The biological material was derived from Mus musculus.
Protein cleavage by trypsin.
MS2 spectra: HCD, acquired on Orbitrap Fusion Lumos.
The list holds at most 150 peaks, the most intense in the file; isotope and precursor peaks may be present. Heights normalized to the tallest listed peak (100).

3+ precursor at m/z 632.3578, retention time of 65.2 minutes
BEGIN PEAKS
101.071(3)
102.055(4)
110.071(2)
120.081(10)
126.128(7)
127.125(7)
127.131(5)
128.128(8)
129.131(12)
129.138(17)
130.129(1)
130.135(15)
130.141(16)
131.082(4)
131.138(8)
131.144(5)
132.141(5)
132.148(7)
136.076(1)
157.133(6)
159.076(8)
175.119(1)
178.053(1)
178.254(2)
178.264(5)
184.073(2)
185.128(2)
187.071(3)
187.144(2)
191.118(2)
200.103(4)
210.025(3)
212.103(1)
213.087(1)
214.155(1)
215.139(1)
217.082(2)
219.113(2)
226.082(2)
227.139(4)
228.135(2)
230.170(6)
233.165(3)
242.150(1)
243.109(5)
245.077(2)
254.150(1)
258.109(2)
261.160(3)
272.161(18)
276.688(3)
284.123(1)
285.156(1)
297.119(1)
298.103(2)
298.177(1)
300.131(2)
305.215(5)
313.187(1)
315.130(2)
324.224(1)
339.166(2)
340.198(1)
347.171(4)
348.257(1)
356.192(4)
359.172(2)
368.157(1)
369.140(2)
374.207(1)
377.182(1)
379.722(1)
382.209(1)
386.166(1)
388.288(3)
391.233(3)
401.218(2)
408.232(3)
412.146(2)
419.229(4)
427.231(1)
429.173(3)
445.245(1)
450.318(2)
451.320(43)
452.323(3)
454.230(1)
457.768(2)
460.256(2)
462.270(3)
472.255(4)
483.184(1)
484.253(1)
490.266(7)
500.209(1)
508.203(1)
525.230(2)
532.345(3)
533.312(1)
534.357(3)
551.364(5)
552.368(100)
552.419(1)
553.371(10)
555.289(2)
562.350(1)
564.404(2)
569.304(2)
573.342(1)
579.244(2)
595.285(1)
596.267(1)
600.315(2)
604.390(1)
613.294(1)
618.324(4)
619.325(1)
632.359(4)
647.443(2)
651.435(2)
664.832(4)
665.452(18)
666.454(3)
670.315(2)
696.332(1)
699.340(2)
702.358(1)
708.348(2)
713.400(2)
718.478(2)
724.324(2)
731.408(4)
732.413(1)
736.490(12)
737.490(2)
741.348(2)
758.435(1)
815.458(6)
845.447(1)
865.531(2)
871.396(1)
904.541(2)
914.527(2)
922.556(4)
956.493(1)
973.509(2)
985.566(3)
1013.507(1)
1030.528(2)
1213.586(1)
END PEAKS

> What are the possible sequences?
SALFAQLNQGEAITK[TMTpro]
Estimated probability: 0.99

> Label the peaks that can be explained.
y2 = 552.368, y1 = 451.320, b3 = 272.161, y3 = 665.452, reporter ion = 129.138, reporter ion = 130.141, reporter ion = 130.135, reporter ion = 129.131, y4 = 736.490, F immonium = 120.081, y2 iso1 = 553.371, reporter ion = 128.128, b2 = 159.076, reporter ion = 131.138, reporter ion = 127.125, reporter ion = 126.128, b5 = 490.266, reporter ion = 132.148, internal-AL-CO = 157.133, reporter ion = 127.131, internal-NQ = 243.109, reporter ion = 131.144, reporter ion = 132.141, tag ion = 305.215, b4 = 419.229, b6 = 618.324, b7 = 731.408, precursor+++ = 632.359, internal-FAQ = 347.171, y6 = 922.556, E immonium = 102.055, b5-H2O = 472.255, internal-AQ = 200.103, internal-QLN = 356.192, y2++ = 276.688, internal-GE = 187.071, internal-NQGE = 429.173, y1 iso1 = 452.323, a4 = 391.233, y3 iso1 = 666.454, Q immonium = 101.071, a5 = 462.270, y2-H2O = 534.357, internal-LF = 261.160, internal-LF-CO = 233.165, y6-H2O = 904.541, y4 iso1 = 737.490, internal-QGE = 315.130, internal-FA = 219.113, b6-H2O = 600.315, internal-LFAQ = 460.256, y5 = 865.531, internal-IT-CO = 187.144, b10 = 1030.528, internal-GEA = 258.109, b4-H2O = 401.218, y3-H2O = 647.443, y4-H2O = 718.478, internal-FA-CO = 191.118, internal-AL = 185.128, b9 = 973.509, internal-NQG = 300.131, internal-LN = 228.135, b7-H2O = 713.400, internal-IT = 215.139, b6 iso1 = 619.325, internal-QL-CO = 214.155, b7 iso1 = 732.413, internal-QLNQ = 484.253, internal-QGEA = 386.166, internal-AQL = 313.187, b3-H2O = 254.150, b8 = 845.447, internal-AQLN = 427.231, internal-QGE-H2O = 297.119, y3-H2O++ = 324.224, b10-NH3 = 1013.507, b12-NH3 = 1213.586, internal-QL = 242.150, reporter ion = 130.129